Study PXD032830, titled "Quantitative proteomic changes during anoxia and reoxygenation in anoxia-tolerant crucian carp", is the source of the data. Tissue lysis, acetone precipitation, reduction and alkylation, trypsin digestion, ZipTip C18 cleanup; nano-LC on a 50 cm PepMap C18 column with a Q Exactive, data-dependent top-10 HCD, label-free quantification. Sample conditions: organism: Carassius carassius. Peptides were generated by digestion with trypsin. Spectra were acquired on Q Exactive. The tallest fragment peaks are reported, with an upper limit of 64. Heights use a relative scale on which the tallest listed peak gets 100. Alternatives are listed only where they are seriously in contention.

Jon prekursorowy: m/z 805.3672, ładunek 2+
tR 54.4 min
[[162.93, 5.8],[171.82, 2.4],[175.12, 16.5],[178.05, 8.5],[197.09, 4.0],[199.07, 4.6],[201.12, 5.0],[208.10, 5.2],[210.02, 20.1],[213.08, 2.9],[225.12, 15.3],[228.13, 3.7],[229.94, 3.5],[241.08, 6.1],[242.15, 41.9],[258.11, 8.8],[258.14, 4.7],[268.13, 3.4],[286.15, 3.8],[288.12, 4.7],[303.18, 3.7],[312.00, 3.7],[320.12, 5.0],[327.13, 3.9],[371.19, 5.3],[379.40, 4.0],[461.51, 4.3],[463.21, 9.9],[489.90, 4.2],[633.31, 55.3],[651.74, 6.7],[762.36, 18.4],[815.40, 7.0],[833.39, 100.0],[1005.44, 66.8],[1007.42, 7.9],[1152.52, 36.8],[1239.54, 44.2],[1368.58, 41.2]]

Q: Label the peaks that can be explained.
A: 175.12 is y1+; 225.12 is b2-NH3+; 242.15 is b2+; 258.11 is int QE; 303.18 is y2+; 320.12 is int FGD; 371.19 is b3+; 463.21 is y3+; 633.31 is y5+; 762.36 is y6+; 833.39 is y7+; 1005.44 is y9+; 1152.52 is y10+; 1239.54 is y11+; 1368.58 is y12+

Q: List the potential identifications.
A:
* IQESFGDAEGLC(cam)QR 99%

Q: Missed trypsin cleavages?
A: Zero.